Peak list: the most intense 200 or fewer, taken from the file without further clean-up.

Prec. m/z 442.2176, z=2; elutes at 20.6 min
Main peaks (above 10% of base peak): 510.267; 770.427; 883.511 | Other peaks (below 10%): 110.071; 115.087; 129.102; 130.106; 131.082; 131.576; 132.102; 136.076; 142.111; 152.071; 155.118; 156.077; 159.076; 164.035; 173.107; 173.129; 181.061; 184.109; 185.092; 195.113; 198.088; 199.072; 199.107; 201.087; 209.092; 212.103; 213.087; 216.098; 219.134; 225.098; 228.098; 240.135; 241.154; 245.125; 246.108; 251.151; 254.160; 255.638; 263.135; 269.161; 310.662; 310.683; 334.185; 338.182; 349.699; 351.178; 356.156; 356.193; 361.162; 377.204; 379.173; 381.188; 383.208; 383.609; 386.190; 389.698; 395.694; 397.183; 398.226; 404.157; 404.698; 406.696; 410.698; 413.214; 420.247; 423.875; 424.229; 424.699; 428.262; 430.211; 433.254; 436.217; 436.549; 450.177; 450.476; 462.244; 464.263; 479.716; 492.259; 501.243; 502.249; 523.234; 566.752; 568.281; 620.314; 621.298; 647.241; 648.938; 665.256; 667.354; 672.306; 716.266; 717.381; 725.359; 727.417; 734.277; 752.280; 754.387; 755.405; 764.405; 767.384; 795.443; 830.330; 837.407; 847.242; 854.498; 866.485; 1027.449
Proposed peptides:
#1 SASQPGSHL 99%
PTMs: none
Monoisotopic mass: 882.4195 Da
Precursor error: +1.2 ppm
Source protein: Transcriptional activator MN1 (MN1, Q10571)
Protein positions: 1270-1278
Organism: Homo sapiens
What each peak is:
132.102	y1
269.161	y2
356.193	y3
413.214	y4
510.267	y5
255.638	y5++
725.359	y7
159.076	b2
246.108	b3
251.151	y2-H2O
338.182	y3-H2O
492.259	y5-H2O
620.314	y6-H2O
621.298	y6-NH3
310.662	y6-H2O++
389.698	y8-H2O++
228.098	b3-H2O
356.156	b4-H2O
131.082	a2
379.173	int PGSH
110.071	imm H

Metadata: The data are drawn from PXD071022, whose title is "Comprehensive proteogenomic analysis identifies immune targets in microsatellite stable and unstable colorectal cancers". The sample material stems from Homo sapiens. The sample: material: primary tumor tissue (colon); clinical group: colorectal adenocarcinoma; extract: HLA class I peptides (W6/32 immunoprecipitation). The spectra come from peptides that were not subjected to protease digestion. Which instrument? Orbitrap Ascend.